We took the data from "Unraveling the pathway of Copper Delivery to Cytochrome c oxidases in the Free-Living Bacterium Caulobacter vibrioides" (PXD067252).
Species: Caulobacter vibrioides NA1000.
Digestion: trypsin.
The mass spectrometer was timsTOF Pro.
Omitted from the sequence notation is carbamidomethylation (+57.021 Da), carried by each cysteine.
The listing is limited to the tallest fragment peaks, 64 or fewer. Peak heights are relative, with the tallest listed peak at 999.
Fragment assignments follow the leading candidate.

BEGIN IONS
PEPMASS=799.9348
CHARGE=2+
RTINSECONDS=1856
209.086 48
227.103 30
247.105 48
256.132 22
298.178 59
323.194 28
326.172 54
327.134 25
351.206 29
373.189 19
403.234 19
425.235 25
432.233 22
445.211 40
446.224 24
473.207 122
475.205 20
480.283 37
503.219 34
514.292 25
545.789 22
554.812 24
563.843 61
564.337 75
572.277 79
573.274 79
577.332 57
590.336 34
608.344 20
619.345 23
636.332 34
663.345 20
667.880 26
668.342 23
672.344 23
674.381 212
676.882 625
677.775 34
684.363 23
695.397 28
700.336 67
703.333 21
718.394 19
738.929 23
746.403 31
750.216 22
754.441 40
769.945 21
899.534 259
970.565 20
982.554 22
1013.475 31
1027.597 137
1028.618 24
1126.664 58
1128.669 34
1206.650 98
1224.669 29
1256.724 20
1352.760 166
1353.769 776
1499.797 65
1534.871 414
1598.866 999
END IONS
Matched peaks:
480.283,y4
577.332,y5 +P
674.381,y6 +P
899.534,y8 +PK
970.565,y9 +A
1027.597,y10 +G
1126.664,y11 +V
1352.760,y13 +PE
676.882,y13 2+
1499.797,y14 +M[+15.9949]
473.207,b4
572.277,b5 +V
700.336,b7 +GA
619.345,y12-H2O 2+
667.880,y13-H2O 2+
636.332,b7-CH4SO
668.342,b13-H2O 2+
445.211,a4
672.344,a7
1598.866,p
326.172,int. PEV
Sequence: VM[+15.9949]PEVGAPKPPSFVK, confident, 99%
Molecular formula: C74H119N17O20S
Theoretical neutral mass: 1597.8538 Da
Error: +0.8 ppm
Matched intensity: 55%
Bonds covered: 9 of 14
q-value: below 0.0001
Taxon: Caulobacter vibrioides